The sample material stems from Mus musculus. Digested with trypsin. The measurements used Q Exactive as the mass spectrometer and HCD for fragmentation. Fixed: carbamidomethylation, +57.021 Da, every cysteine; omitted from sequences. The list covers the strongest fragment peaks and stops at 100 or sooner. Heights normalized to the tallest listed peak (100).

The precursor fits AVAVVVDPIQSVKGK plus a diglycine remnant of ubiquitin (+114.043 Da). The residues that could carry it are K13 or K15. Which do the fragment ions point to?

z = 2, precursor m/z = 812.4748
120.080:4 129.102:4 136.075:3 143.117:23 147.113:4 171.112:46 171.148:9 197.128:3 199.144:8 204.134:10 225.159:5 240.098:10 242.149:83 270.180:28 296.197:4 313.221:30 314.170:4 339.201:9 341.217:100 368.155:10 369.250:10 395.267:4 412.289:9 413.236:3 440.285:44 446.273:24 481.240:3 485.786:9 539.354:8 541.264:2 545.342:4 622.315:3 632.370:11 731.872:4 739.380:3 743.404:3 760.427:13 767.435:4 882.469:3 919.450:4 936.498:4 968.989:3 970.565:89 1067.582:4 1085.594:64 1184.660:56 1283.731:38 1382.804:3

The signal assigned to y1+ at 147.113 and y2+ at 204.134 is compatible with K13 and not with K15. The answer is K13, corresponding to AVAVVVDPIQSVK[GG]GK.

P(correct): 99%
What each peak is: 129.102: y1-H2O+, 143.117: a2+, 147.113: y1+, 171.112: b2+, 171.148: int VV-CO, 199.144: int VV, 204.134: y2+, 242.149: b3+, 270.180: int VAV, 313.221: a4+, 314.170: int VVD, 339.201: int PIQ, 341.217: b4+, 369.250: int VAVV, 412.289: a5+, 413.236: int VVVD, 440.285: b5+, 446.273: y3+, 485.786: y8++, 539.354: b6+, 545.342: y4+, 632.370: y5+, 743.404: y6-NH3+, 760.427: y6+, 767.435: int PIQSVK[GG], 970.565: y8+, 1067.582: y9-H2O+, 1085.594: y9+, 1184.660: y10+, 1283.731: y11+, 1382.804: y12+